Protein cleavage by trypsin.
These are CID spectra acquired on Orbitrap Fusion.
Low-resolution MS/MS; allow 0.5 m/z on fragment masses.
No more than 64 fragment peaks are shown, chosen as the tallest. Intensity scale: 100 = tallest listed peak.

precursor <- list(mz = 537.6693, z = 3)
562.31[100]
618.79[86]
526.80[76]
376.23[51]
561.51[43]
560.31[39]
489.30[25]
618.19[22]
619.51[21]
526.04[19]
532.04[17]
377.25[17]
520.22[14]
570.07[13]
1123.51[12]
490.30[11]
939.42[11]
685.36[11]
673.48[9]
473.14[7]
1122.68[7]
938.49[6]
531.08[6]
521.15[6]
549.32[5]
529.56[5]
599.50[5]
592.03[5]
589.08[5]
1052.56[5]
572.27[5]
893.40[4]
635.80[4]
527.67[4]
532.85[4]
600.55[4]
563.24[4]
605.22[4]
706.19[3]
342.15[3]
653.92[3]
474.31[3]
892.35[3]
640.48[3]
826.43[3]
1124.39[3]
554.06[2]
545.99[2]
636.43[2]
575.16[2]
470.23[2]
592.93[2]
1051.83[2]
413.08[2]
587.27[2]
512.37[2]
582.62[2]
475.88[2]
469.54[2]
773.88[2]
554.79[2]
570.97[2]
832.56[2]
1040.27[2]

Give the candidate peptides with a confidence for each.
LEVAPISDIIAIK(tmt) [99%]

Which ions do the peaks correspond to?
mz,ion
376.23,y1 +K(tmt)
489.30,y2 +I
560.31,y3 +A
673.48,y4 +I
685.36,y11 2+
342.15,b3 +LEV
938.49,b9
526.80,b10 2+ +I
1122.68,b11 +A
562.31,b11 2+
618.79,b12 2+ +I
377.25,y1 isotope
490.30,y2 isotope

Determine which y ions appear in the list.
y1, y2, y3, y4 and y11.